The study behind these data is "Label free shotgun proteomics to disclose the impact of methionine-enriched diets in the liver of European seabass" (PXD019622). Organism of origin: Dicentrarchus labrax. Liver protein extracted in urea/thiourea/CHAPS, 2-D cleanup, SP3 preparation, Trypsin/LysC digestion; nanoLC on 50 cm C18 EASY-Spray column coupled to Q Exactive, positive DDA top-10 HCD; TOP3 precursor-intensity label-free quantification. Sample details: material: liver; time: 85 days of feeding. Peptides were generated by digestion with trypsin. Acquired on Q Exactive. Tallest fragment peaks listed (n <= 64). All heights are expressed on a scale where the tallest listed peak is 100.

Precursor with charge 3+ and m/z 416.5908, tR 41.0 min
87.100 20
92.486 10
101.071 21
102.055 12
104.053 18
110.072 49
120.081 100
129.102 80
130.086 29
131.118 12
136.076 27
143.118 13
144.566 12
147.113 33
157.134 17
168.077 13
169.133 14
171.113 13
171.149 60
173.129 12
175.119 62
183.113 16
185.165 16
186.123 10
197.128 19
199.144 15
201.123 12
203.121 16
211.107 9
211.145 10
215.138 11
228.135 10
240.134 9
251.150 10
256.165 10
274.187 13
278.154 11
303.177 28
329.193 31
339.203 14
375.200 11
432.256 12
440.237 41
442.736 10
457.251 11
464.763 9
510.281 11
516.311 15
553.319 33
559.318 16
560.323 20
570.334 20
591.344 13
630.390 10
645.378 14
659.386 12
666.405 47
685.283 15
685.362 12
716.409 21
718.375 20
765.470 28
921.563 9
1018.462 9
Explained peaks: 175.12 -> y1 | 303.18 -> y3 | 440.24 -> y4 | 553.32 -> y5 | 666.41 -> y6 | 765.47 -> y7 | 921.56 -> y9 | 199.14 -> b2 | 171.15 -> a2 | 256.17 -> int GVV | 101.07 -> imm Q | 110.07 -> imm H
Top hit: VVQGVVLIHGAR
Confidence in the match: firm
Other candidates: none close
Molecular formula: C56H98N18O14 | Monoisotopic mass: 1246.7510 Da | Precursor error: -0.3 ppm | Bond coverage: 8 of 11 | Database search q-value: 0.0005 | Organism: Dicentrarchus labrax | Neutral mass: 1246.751 Da